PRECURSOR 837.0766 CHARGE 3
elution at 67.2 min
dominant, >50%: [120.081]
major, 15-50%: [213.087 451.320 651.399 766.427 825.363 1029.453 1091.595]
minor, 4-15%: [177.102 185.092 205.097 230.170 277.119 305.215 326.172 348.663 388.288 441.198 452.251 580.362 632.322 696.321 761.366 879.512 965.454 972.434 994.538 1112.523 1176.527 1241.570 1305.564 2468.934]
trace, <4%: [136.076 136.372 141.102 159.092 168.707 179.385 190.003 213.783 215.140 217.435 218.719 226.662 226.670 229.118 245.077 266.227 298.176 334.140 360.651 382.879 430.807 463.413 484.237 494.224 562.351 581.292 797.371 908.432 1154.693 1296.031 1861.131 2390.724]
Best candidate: (+304.21)-M(+15.99)EDEFGFEIPDIDAEK(+304.21) (99%)
Modifications: a TMTpro tag on the N-terminus, oxidation on M1 and a TMTpro tag on K16; Chemical formula: C99[13C]14H171N19[15N]4O38S; Calculated monoisotopic mass: 2508.2227 Da; Mass error: -5.9 ppm; Matched intensity: 84%; Bonds covered: 15 of 15
Peak assignments: imm F (120.08), internal FG-CO (177.10), internal PD-CO (185.09), internal FG (205.10), internal PD (213.09), internal DI (229.12), internal ED (245.08), internal EF (277.12), whole tag (305.22), internal IPD (326.17), internal EFG (334.14), internal PDID (441.20), y1 (451.32), b1 (452.25), y2-H2O (562.35), y2 (580.36), b2 (581.29), b3-CH4SO (632.32), y3 (651.40), b3 (696.32), b4-CH4SO (761.37), y4 (766.43), a4 (797.37), b4 (825.36), y5 (879.51), b5-CH4SO (908.43), b6-CH4SO (965.45), b5 (972.43), y6 (994.54), b6 (1029.45), y7 (1091.60), b7-CH4SO (1112.52), b7 (1176.53), b8-CH4SO (1241.57), b8 (1305.56)

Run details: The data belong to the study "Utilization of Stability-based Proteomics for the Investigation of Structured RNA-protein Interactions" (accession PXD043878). In terms of species, the sample is from Homo sapiens. Sample details: strain: LNCaP; material: nuclear lysate. The digest was prepared with trypsin. The instrument was Orbitrap Exploris 480, and the fragmentation method was HCD.